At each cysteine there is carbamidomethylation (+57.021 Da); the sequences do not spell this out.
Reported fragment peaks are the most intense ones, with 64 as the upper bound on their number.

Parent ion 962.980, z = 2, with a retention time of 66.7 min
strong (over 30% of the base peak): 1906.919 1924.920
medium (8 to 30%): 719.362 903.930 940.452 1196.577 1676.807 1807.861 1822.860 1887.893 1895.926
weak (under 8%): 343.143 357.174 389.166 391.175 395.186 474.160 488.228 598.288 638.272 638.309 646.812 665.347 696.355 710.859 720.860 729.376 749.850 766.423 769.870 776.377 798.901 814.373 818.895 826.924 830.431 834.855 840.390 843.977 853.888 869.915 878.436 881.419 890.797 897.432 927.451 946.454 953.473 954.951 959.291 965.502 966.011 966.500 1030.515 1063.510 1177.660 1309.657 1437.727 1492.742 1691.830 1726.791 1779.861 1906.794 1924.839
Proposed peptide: TSEAVQLTEAETEYVVR, probability 0.99
Modified residues: none; Chemical formula: C82H133N21O32; Theoretical neutral mass: 1923.9426 Da; Share of listed intensity explained: 20%; Order not shown by the fragments: T1-A4, T12-R17
Annotated peaks: 389.166 = b4; 488.228 = b5; 598.288 = b6-H2O; 646.812 = y11-NH3++; 710.859 = y12-NH3++; 719.362 = y12++; 729.376 = b7; 766.423 = y6; 830.431 = b8; 878.436 = y7-NH3; 903.930 = y16-NH3++; 966.500 = y8; 1030.515 = b10; 1196.577 = y10; 1309.657 = y11; 1437.727 = y12

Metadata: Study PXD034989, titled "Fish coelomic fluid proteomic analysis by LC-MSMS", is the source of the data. The proteins had been digested by trypsin. Run on timsTOF Pro.